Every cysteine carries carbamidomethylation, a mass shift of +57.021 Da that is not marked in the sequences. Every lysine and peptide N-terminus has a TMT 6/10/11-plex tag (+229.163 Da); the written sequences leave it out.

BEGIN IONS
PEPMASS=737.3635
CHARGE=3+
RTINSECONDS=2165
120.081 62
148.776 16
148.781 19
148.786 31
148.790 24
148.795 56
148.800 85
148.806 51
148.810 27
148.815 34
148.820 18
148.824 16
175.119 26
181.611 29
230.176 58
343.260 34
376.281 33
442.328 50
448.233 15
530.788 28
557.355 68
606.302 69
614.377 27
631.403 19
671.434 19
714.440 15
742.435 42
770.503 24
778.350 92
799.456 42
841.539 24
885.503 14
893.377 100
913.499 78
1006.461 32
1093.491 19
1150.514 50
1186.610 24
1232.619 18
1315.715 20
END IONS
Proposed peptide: LVDGQGNFGSIDGDSAAAMR
Certainty: high
Formula: C89[13C]4H149N26[15N]O33S
Matched intensity: 56%
Organism: Escherichia coli
Termini: one end was not made by the enzyme
Residues the ladder does not order: G13-D14, S15-A16, A17-M19
Peak assignments: 175.12: y(1), 448.23: y(4), 606.30: y(6), 778.35: y(8), 893.38: y(9), 1006.46: y(10), 1093.49: y(11), 1150.51: y(12), 343.26: b(1), 442.33: b(2), 557.36: b(3), 614.38: b(4), 742.44: b(5), 799.46: b(6), 913.50: b(7), 1186.61: b(10)-H2O, 885.50: a(7), 120.08: immonium F

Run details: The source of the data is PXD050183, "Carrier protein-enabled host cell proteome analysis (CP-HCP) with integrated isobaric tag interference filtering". The origin of the sample is Escherichia coli. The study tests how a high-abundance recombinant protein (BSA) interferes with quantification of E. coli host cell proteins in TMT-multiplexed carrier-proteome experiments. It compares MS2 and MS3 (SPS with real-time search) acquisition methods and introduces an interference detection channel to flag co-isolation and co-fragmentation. Sample conditions: strain: DH5-alpha; material: cell lysate digest; medium: LB broth. Cleavage enzyme: trypsin. Spectra were recorded on Orbitrap Fusion using HCD fragmentation.